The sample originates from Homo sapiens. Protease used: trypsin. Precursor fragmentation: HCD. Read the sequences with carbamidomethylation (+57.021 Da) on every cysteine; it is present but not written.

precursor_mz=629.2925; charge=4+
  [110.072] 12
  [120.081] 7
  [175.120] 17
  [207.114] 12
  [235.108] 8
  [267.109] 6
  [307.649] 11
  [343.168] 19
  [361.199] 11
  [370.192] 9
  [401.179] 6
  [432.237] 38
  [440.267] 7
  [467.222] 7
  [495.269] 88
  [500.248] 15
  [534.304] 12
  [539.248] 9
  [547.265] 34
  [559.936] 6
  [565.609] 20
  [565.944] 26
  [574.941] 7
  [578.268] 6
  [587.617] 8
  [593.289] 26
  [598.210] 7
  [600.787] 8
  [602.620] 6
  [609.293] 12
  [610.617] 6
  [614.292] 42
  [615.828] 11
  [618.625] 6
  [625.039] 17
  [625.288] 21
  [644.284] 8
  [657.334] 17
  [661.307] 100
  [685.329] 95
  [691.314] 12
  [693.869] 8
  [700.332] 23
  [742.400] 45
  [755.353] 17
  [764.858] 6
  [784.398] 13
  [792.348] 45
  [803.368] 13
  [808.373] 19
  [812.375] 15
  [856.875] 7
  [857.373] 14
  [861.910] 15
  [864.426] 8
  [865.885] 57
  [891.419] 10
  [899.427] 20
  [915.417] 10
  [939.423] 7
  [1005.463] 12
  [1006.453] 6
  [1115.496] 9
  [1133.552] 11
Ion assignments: 175.120 -> y1, 361.199 -> y2, 432.237 -> y3, 547.265 -> y4, 661.307 -> y5, 792.348 -> y6, 891.419 -> y7, 1005.463 -> y8, 1133.552 -> y9, 700.332 -> y11^2, 467.222 -> y11^3, 764.858 -> y12^2, 808.373 -> y13^2, 539.248 -> y13^3, 865.885 -> y14^2, 915.417 -> y15^2, 610.617 -> y15^3, 401.179 -> b3, 500.248 -> b4, 614.292 -> b5, 307.649 -> b5^2, 685.329 -> b6, 343.168 -> b6^2, 784.398 -> b7, 899.427 -> b8, 1115.496 -> b10, 755.353 -> b13^2, 812.375 -> b14^2, 861.910 -> b15^2, 574.941 -> b15^3, 618.625 -> b16^3, 644.284 -> y5-NH3, 856.875 -> y14-H2O^2, 857.373 -> y14-NH3^2, 803.368 -> b14-H2O^2, 657.334 -> a6, 625.039 -> precursor-NH3^4, 267.109 -> internal-EH, 110.072 -> immonium H, 625.288 -> precursor-NH3^4 13C
Matches:
#1 DREVNAVDSEHEKNVMNDAWR (almost certain)
Elemental formula: C103H160N34O38S; Calculated mass: 2513.1353 Da; Error: +2.2 ppm; Bond coverage: 17 of 20